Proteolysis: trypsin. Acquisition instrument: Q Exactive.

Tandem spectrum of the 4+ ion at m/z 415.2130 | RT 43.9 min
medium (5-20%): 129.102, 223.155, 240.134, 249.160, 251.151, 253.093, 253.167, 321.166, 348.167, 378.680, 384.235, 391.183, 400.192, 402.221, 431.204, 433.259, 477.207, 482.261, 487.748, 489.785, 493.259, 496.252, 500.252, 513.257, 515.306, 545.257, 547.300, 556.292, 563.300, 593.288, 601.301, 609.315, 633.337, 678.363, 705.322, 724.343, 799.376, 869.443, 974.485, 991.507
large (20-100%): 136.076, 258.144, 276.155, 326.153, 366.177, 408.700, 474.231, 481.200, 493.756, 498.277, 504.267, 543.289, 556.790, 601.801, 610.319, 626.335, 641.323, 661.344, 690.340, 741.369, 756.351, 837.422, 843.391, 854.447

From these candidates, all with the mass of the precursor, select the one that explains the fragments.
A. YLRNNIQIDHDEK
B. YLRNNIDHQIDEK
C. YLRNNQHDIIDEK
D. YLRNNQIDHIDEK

YLRNNQIDHIDEK, labeled D.

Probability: 99%
Annotated peaks: 756.351 y6; 136.076 Imm-Y; 258.144 y2-H2O; 366.177 int(IDH); 498.277 int(LRNN); 504.267 y4; 641.323 y5; 661.344 b5; 276.155 y2; 129.102 y1-H2O; 391.183 y3; 513.257 int(RNNQ); 378.680 y6++; 249.160 a2; 869.443 y7; 547.300 b4; 500.252 b8-H2O++; 433.259 b3; 384.235 int(LRN); 321.166 y5++